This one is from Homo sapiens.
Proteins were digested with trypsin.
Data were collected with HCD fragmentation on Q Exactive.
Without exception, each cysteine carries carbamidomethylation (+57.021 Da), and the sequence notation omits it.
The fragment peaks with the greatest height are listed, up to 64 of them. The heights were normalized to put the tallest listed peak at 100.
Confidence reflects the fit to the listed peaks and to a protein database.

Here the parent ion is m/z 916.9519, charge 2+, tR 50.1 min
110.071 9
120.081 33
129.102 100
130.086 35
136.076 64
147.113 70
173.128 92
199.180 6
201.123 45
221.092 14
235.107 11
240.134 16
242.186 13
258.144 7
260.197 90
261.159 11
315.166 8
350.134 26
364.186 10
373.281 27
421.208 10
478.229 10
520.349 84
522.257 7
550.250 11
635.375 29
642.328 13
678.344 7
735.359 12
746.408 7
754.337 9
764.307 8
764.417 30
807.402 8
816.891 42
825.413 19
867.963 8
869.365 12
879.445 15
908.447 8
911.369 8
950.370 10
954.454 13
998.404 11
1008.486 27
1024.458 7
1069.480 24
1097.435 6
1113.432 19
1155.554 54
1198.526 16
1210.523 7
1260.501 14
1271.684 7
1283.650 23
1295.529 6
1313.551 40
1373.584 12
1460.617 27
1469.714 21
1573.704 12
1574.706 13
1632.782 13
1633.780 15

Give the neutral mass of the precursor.
1831.889 Da, the result of (m/z minus 1.00728) times 2.

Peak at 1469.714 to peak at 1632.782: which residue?
gap=163.068; residue=tyrosine (Y); residue mass=163.063

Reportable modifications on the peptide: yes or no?
Yes, it is modified: deamidation on N11.

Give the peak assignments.
mz,ion
120.081,immonium F
129.102,y1-H2O
130.086,y1-NH3
136.076,immonium Y
147.113,y1
173.128,a2
201.123,b2
221.092,internal-YG
240.134,internal-EK-H2O
242.186,y2-H2O
258.144,internal-EK
260.197,y2
261.159,internal-FI
315.166,internal-GEK
350.134,internal-YGE
364.186,b3
373.281,y3
421.208,b4
478.229,internal-YGEK
520.349,y4
522.257,a5
550.250,b5
635.375,y5
642.328,y10++
678.344,b6
735.359,y12++
746.408,y6-H2O
764.417,y6
807.402,b7-H2O
816.891,y13++
825.413,b7
879.445,y7
954.454,b8
1008.486,y8
1069.480,b9
1155.554,y9
1198.526,b10
1283.650,y10
1295.529,b11-H2O
1313.551,b11
1460.617,b12
1469.714,y12
1573.704,b13
1574.706,b13 13C
1632.782,y13
1633.780,y13 13C

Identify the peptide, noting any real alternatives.
#1 SIYGEKFEDEN(deam)FILK (secure)

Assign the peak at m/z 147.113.
m/z 147.113 is assigned as y1, that is, the last residue (K), charge 1+.